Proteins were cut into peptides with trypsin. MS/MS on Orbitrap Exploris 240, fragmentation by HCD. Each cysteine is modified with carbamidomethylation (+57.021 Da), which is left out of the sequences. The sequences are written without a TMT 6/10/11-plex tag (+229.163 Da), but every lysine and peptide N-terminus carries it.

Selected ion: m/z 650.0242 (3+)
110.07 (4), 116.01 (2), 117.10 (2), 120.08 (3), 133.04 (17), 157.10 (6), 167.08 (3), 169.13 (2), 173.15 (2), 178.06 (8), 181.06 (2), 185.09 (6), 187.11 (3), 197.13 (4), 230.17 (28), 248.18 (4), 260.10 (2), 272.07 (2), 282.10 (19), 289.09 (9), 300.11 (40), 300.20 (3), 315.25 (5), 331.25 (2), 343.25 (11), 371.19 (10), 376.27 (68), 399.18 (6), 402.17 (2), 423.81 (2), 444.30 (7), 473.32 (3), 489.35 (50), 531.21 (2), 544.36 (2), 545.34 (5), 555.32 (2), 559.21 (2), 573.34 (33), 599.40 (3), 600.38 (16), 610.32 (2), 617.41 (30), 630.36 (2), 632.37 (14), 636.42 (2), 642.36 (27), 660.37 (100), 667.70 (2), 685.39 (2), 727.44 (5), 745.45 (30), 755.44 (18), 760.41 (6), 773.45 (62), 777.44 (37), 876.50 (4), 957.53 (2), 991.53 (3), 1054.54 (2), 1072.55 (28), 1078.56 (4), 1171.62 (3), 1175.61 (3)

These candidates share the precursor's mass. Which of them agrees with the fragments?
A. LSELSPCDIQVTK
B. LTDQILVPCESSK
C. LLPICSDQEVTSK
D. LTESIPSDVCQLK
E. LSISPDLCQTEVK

(D)
The b and y ion matches total 2 for A, 3 for B, 2 for C, 16 for D and 3 for E.

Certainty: secure
Peak assignments: 133.04 = immonium C(cam), 157.10 = int PS-CO, 167.08 = int PS-H2O, 185.09 = int PS, 230.17 = whole tag, 260.10 = int VC, 282.10 = int PSD-H2O, 289.09 = int CQ, 300.11 = int PSD, 315.25 = a1, 343.25 = b1, 376.27 = y1, 399.18 = int PSDV, 402.17 = int CQL, 444.30 = b2, 489.35 = y2, 545.34 = a3, 555.32 = b3-H2O, 559.21 = int PSDVC, 573.34 = b3, 599.40 = y3-H2O, 600.38 = y3-NH3, 617.41 = y3, 632.37 = a4, 642.36 = b4-H2O, 660.37 = b4, 745.45 = a5, 755.44 = b5-H2O, 760.41 = y4-NH3, 773.45 = b5, 777.44 = y4, 876.50 = y5, 957.53 = b7, 991.53 = y6, 1054.54 = b8-H2O, 1072.55 = b8, 1078.56 = y7, 1171.62 = b9, 1175.61 = y8